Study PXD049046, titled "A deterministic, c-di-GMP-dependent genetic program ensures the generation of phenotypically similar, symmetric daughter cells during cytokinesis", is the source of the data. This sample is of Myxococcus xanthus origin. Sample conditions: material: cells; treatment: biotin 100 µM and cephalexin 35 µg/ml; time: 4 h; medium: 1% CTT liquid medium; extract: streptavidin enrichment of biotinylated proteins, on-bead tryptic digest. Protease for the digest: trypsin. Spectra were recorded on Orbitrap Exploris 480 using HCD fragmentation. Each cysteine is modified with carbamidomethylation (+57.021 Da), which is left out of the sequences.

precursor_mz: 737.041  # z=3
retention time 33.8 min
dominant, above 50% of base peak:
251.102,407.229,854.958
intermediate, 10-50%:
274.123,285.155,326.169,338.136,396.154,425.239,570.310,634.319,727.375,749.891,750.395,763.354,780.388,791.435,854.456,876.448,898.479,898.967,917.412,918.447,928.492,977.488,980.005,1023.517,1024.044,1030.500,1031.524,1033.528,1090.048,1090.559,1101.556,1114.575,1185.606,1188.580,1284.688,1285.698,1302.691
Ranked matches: {"YSYSPLDVVAWHGN(deam)LVPYK": 0.95}
Calculated mass: 2208.0892 Da | Explained intensity: 56% | Backbone bonds with an ion: 11 of 18 | Taxon: Myxococcus xanthus | Residues the ladder does not order: P5-L6, D7-V8, G13-V16, P17-K19
Fragment ions: {"y3 +PYK": 407.229, "y7": 791.435, "y8 +H": 928.492, "y9 +W": 1114.575, "y10 +A": 1185.606, "y11 +V": 1284.688, "y13++ +DV": 749.891, "y15++ +PL": 854.958, "y16++ +S": 898.479, "y17++ +Y": 980.005, "y18++ +S": 1023.517, "b2 +YS": 251.102, "y11-NH3++": 634.319, "b3-H2O": 396.154, "internal-PLD": 326.169, "internal-SYS": 338.136, "internal-PLDV": 425.239, "y13++ M+1": 750.395, "y11 M+1": 1285.698}